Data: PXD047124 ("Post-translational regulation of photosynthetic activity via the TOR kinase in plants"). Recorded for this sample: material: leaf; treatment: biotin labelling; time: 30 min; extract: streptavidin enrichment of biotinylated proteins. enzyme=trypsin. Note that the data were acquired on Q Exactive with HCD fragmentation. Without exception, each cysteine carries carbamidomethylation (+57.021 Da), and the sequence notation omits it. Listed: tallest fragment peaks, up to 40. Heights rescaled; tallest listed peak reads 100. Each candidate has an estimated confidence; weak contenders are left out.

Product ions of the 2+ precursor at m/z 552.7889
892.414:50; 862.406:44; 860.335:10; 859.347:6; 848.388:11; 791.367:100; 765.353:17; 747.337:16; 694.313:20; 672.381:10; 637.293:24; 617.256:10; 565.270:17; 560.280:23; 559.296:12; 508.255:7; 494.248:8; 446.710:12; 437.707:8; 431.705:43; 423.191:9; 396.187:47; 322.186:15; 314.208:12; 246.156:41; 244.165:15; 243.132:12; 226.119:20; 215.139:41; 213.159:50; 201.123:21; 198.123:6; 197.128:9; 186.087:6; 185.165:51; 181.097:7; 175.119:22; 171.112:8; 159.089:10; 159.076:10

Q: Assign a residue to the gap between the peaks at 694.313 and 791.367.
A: Measured gap 97.054 versus residue mass 97.053: a match to proline (P).

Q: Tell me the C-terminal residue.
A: Arginine [R].

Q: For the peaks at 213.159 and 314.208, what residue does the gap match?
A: The gap comes to 101.049. The residue that fits is threonine (T), residue mass 101.048.

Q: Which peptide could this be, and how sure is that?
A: {"VLTPENEFR": "very high"}

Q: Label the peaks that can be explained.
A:
- 175.119: y(1)
- 185.165: a(2)
- 197.128: int LT-H2O
- 213.159: b(2)
- 215.139: int LT
- 314.208: b(3)
- 322.186: y(2)
- 396.187: y(6)++
- 437.707: y(7)-H2O++
- 446.710: y(7)++
- 494.248: y(8)-H2O++
- 565.270: y(4)
- 617.256: int PENEF
- 694.313: y(5)
- 791.367: y(6)
- 892.414: y(7)